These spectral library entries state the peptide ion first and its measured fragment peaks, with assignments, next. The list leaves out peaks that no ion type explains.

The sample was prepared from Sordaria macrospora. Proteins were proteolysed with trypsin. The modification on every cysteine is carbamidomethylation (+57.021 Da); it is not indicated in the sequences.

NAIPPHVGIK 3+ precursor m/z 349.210
74.06 : 2 y1++
84.08 : 18 imm. K-NH3
86.10 : 100 imm. L/I
87.06 : 25 a1+
110.07 : 15 imm. H
129.10 : 31 y1-H2O+
130.09 : 18 y1-NH3+
147.11 : 27 y1+
157.10 : 2 int(VG)
157.13 : 14 int(AI-CO)
158.09 : 40 a2+
167.12 : 2 int(PP-CO)
169.06 : 14 b2-NH3+
183.15 : 8 int(IP-CO)
185.13 : 2 int(AI)
186.09 : 23 b2+
195.11 : 7 int(PP)
211.14 : 2 int(IP)
235.12 : 14 int(PH)
260.20 : 2 y2+
277.18 : 9 y5++
299.17 : 7 b3+
317.22 : 11 y3+
325.70 : 23 y6++
332.17 : 3 int(PPH)
334.19 : 4 int(PHV)
374.23 : 85 y7++
391.21 : 3 int(PHVG)
407.24 : 3 int(HVGI)
416.29 : 21 y4+
431.24 : 4 int(PPHV)
488.26 : 13 int(PPHVG)
504.29 : 10 int(PHVGI)
553.34 : 21 y5+
601.35 : 18 int(PPHVGI)
650.40 : 99 y6+
747.45 : 16 y7+
Assignment confidence: confident